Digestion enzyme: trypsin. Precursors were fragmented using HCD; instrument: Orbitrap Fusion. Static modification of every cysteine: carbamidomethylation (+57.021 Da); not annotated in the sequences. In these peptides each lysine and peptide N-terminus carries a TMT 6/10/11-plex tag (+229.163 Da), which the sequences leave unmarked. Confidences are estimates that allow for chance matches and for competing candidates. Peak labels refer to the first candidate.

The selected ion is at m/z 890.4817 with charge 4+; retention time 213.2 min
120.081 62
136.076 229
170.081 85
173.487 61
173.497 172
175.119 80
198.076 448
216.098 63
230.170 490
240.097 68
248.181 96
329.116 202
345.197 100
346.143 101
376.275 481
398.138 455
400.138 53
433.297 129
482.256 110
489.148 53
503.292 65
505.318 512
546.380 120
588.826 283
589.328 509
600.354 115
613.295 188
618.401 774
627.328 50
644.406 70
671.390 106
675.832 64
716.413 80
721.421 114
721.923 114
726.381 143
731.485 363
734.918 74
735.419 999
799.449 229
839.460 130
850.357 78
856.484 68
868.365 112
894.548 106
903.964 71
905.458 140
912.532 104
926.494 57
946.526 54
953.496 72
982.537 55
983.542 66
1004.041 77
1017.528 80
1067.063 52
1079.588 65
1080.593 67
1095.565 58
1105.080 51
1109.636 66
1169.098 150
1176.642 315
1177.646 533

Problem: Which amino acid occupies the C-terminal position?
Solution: K, that is, lysine.

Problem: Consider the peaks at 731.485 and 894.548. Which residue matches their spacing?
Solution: With a residue mass of 163.063, tyrosine (Y) matches the gap of 163.063.

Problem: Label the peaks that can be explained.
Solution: 136.076 = imm. Y, 216.098 = internal TN, 230.170 = cleaved tag, 345.197 = b1, 376.275 = y1, 482.256 = b2, 505.318 = y2, 613.295 = b3, 618.401 = y3, 726.381 = b4, 731.485 = y4, 735.419 = b8^2, 839.460 = b5, 894.548 = y5, 926.494 = b6, 946.526 = b12^2, 1004.041 = b13^2, 1095.565 = b16-H2O^2, 1109.636 = y7, 1169.098 = b17^2

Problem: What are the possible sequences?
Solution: DHMIISWKPPLDDGGSEITNYIIEK (high)
Probable second peptide in the scan: ELQAQLQEQQVQVEMDMSKPDLTAALR, 4+, precursor 890.23. Ions: 175.119 = y1, 600.354 = b3, 644.406 = y6, 671.390 = b4, 799.449 = b5, 856.484 = y8, 912.532 = b6